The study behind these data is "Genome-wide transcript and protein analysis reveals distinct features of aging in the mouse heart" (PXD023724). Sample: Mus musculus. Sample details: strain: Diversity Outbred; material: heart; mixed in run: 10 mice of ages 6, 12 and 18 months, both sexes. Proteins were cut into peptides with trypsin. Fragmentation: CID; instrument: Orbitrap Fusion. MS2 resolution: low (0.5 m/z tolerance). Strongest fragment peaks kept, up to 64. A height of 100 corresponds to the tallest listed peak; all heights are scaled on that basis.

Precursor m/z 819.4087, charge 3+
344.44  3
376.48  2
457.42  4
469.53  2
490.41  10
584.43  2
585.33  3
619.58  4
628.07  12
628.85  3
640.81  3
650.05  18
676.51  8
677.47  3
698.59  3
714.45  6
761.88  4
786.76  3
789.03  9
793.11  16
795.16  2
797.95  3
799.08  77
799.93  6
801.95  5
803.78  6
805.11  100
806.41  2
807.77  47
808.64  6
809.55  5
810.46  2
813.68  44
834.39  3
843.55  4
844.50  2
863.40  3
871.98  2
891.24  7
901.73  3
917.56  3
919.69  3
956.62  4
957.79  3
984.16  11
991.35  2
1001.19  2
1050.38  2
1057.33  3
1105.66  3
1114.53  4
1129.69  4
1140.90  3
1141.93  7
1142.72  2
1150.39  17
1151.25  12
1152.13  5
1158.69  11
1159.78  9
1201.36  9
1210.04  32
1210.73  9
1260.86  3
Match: [+229.1629]-NLQEEISDLTEQLGEGGK[+229.1629] + a calcium ion in place of two protons (+37.947 Da) (site open) 0.90
Neutral mass: 2455.204 Da
Annotation: {"y13 2+": 807.77, "parent-H2O 3+": 813.68, "y10 2+": 650.05, "b15 2+": 984.16, "b8": 1158.69, "y3": 490.41, "b8 isotope": 1159.78, "y5": 676.51, "b4": 714.45, "b5": 843.55, "b6": 956.62, "b2": 457.42, "y4": 619.58, "y17 2+": 1057.33, "y5 isotope": 677.47, "b14 2+": 919.69, "b6 isotope": 957.79, "y7": 917.56, "y14 2+": 871.98, "b5 isotope": 844.50, "y1": 376.48}